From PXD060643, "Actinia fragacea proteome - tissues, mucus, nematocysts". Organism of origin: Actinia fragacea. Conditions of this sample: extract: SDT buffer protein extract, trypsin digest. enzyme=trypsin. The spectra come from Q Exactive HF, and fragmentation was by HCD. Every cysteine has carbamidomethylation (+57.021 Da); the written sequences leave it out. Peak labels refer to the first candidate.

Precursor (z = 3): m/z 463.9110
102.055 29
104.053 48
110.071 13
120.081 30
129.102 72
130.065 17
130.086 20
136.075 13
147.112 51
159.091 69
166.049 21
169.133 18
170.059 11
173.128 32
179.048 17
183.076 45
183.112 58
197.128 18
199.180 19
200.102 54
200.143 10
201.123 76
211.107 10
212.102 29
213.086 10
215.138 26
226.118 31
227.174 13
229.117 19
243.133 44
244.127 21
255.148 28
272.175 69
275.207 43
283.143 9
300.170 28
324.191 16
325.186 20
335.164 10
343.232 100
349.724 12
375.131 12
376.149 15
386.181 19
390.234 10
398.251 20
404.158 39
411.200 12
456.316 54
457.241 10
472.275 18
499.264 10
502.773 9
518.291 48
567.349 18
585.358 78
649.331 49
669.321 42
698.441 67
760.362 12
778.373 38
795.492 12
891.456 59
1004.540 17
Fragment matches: 147.112 (y1 +K), 275.207 (y2 +K), 390.234 (y3 +D), 518.291 (y5 +GA), 649.331 (y6 +M), 778.373 (y7 +E), 891.456 (y8 +L), 1004.540 (y9 +L), 502.773 (y9^2+), 200.102 (b2 +AQ), 386.181 (b3 +W), 499.264 (b4 +L), 129.102 (y1-18), 130.086 (y1-17), 760.362 (y7-18), 183.076 (b2-17), 375.131 (internal MGAD), 102.055 (Imm-E), 104.053 (Imm-M), 159.091 (Imm-W)
Proposed sequence: AQWLLEMGADKK
Est. probability: 99%
Calculated monoisotopic mass: 1388.7122 Da | Precursor error: -0.8 ppm | Share of listed intensity explained: 37% | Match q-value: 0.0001 | Protein match: Myotrophin-like (LOC116307112, A0A6P8J7P5) | Position in protein: 83-94 | Measured neutral mass: 1388.711 Da